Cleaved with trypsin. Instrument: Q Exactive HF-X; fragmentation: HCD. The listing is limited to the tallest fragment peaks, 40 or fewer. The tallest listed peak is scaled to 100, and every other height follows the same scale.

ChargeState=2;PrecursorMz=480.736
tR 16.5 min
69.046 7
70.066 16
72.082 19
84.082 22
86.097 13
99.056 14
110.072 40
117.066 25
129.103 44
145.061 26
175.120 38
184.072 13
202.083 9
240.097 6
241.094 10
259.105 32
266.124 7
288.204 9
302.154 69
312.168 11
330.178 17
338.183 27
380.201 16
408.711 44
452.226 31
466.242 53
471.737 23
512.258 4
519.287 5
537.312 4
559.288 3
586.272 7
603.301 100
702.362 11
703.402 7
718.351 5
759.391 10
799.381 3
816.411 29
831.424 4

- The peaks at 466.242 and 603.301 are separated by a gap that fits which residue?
  Subtraction gives 137.059, which matches the residue mass of histidine (H) (137.059).

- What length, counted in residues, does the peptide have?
  Number of residues: 9.

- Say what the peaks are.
  175.120 y1 +R, 338.183 y2 +Y, 466.242 y3 +Q, 603.301 y4 +H, 302.154 y4^2, 759.391 y6 +GV, 380.201 y6^2, 816.411 y7 +G, 408.711 y7^2, 452.226 y8^2 +S, 145.061 b2 +GS, 202.083 b3 +G, 259.105 b4 +G, 586.272 y4-NH3, 799.381 y7-NH3, 184.072 b3-H2O, 241.094 b4-H2O, 117.066 a2, 471.737 parent-H2O^2, 266.124 int. HQ, 72.082 imm. V, 110.072 imm. H

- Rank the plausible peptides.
  GSGGVHQYR
Probability: 99%
Other contenders: n/a

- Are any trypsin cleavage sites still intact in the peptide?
  None.